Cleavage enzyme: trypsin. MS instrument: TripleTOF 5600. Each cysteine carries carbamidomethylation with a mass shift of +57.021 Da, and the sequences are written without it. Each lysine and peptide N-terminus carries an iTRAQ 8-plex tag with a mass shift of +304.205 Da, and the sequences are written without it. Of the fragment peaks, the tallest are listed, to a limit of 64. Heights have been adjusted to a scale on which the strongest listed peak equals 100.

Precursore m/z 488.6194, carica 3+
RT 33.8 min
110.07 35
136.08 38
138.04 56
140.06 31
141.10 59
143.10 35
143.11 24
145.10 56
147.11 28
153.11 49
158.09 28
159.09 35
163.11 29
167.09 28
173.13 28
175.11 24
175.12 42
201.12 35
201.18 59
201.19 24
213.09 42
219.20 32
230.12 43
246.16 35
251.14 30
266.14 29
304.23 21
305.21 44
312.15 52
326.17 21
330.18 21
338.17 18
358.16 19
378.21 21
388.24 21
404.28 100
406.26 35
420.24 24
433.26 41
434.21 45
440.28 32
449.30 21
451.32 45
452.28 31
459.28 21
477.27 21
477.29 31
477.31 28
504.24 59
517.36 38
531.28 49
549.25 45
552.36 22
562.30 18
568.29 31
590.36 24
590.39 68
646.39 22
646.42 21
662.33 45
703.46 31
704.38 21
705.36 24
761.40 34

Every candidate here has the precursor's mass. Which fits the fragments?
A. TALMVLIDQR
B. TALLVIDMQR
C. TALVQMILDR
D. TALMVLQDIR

Candidate B, TALLVIDMQR. Number of matched b and y ions: 6 for A, 9 for B, 4 for C and 6 for D.

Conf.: 99%
Matched peaks: 175.12: y1+, 434.21: y3+, 549.25: y4+, 662.33: y5+, 761.40: y6+, 406.26: b1+, 477.29: b2+, 590.39: b3+, 703.46: b4+, 158.09: y1-NH3+, 459.28: b2-H2O+, 449.30: a2+, 305.21: intact tag